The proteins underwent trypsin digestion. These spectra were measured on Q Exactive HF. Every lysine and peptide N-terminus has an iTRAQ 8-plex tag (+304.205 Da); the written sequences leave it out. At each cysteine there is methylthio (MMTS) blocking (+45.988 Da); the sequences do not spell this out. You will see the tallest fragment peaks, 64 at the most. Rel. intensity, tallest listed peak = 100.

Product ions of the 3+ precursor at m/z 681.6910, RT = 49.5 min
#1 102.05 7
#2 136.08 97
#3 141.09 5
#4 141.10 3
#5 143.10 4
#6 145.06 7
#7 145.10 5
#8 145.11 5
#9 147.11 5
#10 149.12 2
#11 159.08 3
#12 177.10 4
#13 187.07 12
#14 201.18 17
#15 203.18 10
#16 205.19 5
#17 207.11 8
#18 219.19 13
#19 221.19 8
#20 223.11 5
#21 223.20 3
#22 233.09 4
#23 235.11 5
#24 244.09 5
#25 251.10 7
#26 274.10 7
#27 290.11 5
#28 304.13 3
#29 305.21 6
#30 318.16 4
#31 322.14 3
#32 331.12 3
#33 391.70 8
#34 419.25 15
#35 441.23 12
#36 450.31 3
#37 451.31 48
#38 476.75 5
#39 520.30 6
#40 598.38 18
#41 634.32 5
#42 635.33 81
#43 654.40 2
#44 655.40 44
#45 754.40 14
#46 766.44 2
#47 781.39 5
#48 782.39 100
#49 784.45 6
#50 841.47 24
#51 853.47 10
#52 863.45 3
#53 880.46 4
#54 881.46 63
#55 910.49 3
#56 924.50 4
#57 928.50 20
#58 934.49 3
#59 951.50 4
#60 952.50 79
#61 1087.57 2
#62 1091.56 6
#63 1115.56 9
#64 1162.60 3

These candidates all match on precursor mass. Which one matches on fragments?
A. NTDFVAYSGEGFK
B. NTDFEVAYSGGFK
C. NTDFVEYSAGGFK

NTDFVAYSGEGFK, listed as A. Per candidate, the matched b and y ions number 15 for A, 7 for B and 9 for C.

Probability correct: 99%
Peak identities:
b4 782.39
Imm-Y 136.08
b3 635.33
b6 952.50
b5 881.46
y1 451.31
y3 655.40
y5 841.47
y6 928.50
y2 598.38
b1 419.25
a4 754.40
int(GE) 187.07
a5 853.47
b7 1115.56
int(AY-CO) 207.11
int(SG) 145.06
Imm-E 102.05
int(SGE) 274.10
int(YS) 251.10
y7 1091.56
whole tag 305.21
b2 520.30
y4 784.45
int(GEG) 244.09
int(YS-CO) 223.11
int(AY) 235.11
int(YS-H2O) 233.09
a6 924.50
int(GE-CO) 159.08
y8 1162.60
int(AYS) 322.14
b5-H2O 863.45
b6-H2O 934.49
y6-H2O 910.49
int(AYS-H2O) 304.13
int(SGEG) 331.12
y4-H2O 766.44
a7 1087.57